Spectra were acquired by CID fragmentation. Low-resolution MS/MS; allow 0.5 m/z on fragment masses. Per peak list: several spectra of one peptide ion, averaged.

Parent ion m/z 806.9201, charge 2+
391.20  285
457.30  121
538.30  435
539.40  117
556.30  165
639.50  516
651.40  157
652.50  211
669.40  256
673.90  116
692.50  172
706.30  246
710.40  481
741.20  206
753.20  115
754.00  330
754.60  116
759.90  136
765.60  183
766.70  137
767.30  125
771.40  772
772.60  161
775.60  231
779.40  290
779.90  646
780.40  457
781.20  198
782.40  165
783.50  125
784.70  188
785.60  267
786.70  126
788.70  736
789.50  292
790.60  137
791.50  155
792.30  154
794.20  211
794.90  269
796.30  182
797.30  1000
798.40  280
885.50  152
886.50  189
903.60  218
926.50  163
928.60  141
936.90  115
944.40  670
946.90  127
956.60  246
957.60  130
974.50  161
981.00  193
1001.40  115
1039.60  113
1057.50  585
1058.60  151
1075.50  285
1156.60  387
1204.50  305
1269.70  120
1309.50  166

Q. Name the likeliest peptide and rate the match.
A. NTQIVLFSATFSER, confident

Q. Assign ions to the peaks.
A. 391.20 [y_3], 457.30 [b_4], 538.30 [y_4], 539.40 [y_4 iso1], 556.30 [b_5], 639.50 [y_5], 651.40 [b_6-H2O], 669.40 [b_6], 710.40 [y_6], 779.40 [y_7-H2O], 780.40 [y_7-NH3], 797.30 [y_7], 798.40 [y_7 iso1], 885.50 [b_8-H2O], 886.50 [b_8-NH3], 903.60 [b_8], 944.40 [y_8], 956.60 [b_9-H2O], 957.60 [b_9-H2O iso1], 974.50 [b_9], 1057.50 [y_9], 1075.50 [b_10], 1156.60 [y_10], 1269.70 [y_11]

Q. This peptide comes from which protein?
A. ATP-dependent RNA helicase dbp5 (dbp5, Q09747), residues 286 to 299.

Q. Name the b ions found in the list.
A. b4, b5, b6, b8, b9 and b10.

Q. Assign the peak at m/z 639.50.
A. m/z 639.50 is labelled y_5, which refers to the last 5 residues (TFSER), charge 1+.

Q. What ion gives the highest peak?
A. m/z: 797.30 | Ion: y_7 | Description: the last 7 residues (SATFSER), charge 1+